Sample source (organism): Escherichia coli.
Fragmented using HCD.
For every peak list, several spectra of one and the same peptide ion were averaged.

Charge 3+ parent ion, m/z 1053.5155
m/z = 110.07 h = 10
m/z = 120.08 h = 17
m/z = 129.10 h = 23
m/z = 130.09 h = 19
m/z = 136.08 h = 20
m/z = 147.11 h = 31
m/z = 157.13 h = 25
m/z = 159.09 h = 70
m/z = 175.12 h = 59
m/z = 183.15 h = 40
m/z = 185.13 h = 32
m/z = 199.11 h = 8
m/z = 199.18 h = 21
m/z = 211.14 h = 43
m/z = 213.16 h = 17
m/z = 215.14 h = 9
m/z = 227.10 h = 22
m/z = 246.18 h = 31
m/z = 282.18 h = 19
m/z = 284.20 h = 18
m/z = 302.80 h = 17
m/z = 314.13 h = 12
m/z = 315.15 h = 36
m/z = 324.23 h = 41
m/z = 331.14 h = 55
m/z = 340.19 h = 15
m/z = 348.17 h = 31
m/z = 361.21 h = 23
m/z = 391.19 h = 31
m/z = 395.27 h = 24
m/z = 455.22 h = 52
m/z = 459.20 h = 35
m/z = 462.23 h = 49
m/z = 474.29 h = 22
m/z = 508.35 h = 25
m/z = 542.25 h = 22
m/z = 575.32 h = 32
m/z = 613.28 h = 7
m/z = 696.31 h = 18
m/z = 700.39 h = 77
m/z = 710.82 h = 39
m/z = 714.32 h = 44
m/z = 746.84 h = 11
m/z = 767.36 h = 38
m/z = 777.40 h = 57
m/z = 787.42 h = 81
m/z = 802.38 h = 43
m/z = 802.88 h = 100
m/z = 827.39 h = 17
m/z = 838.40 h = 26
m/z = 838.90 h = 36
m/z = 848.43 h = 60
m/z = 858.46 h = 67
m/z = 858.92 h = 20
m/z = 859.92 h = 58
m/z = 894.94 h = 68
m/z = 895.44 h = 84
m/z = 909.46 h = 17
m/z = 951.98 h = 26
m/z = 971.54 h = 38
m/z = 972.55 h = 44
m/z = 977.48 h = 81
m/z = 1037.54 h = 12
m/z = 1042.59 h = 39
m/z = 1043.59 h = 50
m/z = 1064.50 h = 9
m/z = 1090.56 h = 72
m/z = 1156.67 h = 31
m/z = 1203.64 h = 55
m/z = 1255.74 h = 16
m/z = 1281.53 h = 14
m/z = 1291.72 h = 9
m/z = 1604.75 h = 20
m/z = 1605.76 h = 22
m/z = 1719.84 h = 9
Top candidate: SGWQPGTPLLDPMC[Carbamidomethyl]GSGTLLIEAAMLATDR
Certainty: fairly confident
Mods: carbamidomethylation on C14
Calculated mass: 3157.5246 Da
Bonds covered: 14 of 29
Protein match: Ribosomal RNA large subunit methyltransferase K/L (rlmL, P75864)
Residues the ladder does not order: S1-W3, P5-G6, P8-L10, D11-L19, A24-M25, T28-D29
What each peak is: 159.09 Imm-W; 175.12 y1; 324.23 internal PLL; 331.14 b3; 391.19 y3; 459.20 b4; 462.23 y4; 575.32 y5; 613.28 b6; 696.31 b7-H2O; 700.39 y13-H2O(2+); 714.32 b7; 777.40 y7; 848.43 y8; 977.48 y9; 1037.54 b10; 1090.56 y10; 1203.64 y11